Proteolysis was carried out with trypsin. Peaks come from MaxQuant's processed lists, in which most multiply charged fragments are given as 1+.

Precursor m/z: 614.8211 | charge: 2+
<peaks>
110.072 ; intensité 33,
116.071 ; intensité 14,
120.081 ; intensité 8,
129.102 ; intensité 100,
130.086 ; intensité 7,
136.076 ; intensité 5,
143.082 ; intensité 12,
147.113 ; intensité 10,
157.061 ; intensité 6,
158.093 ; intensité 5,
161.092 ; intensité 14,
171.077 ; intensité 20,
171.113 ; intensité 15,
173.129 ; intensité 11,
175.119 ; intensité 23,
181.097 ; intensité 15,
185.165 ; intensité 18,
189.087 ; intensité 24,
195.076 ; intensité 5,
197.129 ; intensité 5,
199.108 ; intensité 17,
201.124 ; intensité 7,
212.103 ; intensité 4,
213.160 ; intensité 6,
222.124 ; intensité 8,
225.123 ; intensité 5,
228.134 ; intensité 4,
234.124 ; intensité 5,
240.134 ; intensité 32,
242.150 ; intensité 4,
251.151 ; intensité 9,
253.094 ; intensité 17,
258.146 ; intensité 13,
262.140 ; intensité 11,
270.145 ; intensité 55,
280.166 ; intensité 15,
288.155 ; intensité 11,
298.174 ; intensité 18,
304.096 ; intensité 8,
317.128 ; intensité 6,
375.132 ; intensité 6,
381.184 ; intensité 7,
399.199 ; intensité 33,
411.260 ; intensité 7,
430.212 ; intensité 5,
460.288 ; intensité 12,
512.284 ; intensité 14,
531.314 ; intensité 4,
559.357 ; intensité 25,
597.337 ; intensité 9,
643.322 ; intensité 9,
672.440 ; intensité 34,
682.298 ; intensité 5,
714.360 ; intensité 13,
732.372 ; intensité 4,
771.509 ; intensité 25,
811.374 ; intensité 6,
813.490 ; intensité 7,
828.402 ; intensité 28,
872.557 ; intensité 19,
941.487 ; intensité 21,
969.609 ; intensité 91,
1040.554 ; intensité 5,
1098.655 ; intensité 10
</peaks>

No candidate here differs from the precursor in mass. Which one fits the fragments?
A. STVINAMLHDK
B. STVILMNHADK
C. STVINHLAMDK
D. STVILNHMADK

A, sequence STVINAMLHDK.

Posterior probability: 0.99
Fragment matches:
m/z 147.11: y1
m/z 262.14: y2
m/z 399.20: y3
m/z 512.28: y4
m/z 643.32: y5
m/z 714.36: y6
m/z 828.40: y7
m/z 941.49: y8
m/z 1040.55: y9
m/z 189.09: b2
m/z 288.16: b3
m/z 129.10: y1-H2O
m/z 130.09: y1-NH3
m/z 811.37: y7-NH3
m/z 171.08: b2-H2O
m/z 270.15: b3-H2O
m/z 161.09: a2
m/z 317.13: internal NAM
m/z 430.21: internal INAM
m/z 110.07: Imm-H